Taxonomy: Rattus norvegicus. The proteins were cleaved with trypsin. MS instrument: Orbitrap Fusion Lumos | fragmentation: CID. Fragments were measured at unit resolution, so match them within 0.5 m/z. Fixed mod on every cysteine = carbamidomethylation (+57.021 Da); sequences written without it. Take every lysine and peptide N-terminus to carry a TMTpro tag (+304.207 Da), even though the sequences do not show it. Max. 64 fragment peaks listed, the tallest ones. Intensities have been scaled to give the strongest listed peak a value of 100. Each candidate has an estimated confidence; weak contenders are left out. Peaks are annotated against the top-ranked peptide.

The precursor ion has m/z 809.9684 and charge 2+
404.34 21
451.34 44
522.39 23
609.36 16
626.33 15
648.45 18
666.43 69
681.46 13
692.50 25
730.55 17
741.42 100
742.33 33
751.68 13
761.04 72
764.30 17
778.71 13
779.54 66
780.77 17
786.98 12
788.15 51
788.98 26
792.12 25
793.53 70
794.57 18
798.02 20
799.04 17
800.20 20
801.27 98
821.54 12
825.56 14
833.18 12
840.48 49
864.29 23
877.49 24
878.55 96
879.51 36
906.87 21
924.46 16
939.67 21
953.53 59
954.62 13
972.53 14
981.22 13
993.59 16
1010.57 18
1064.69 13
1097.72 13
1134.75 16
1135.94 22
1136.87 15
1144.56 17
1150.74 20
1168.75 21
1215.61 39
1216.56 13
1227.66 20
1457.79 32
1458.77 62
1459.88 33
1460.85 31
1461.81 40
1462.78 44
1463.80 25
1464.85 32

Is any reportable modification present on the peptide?
No, none.

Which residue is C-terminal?
Lysine, K.

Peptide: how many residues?
The peptide is 10 residues long.

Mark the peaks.
451.34: y1 +K
522.39: y2 +A
609.36: y3 +S
666.43: y4 +G
779.54: y5 +L
878.55: y6 +V
993.59: y7 +D
1064.69: y8 +A
1227.66: y9 +Y
626.33: b3 +SYA
741.42: b4 +D
840.48: b5 +V
953.53: b6 +L
1010.57: b7 +G
1097.72: b8 +S
1168.75: b9 +A
648.45: y4-H2O
801.27: precursor-H2O^2+
742.33: b4 M+1
879.51: y6 M+1
954.62: b6 M+1

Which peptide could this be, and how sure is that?
SYADVLGSAK (firm, 99%)

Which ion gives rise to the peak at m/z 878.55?
The peak at m/z 878.55 comes from y6, that is, the last 6 residues (VLGSAK), charge 1+.

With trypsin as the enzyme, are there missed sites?
Zero missed sites.

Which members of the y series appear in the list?
y1, y2, y3, y4, y5, y6, y7, y8 and y9.

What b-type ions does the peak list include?
b3, b4, b5, b6, b7, b8 and b9.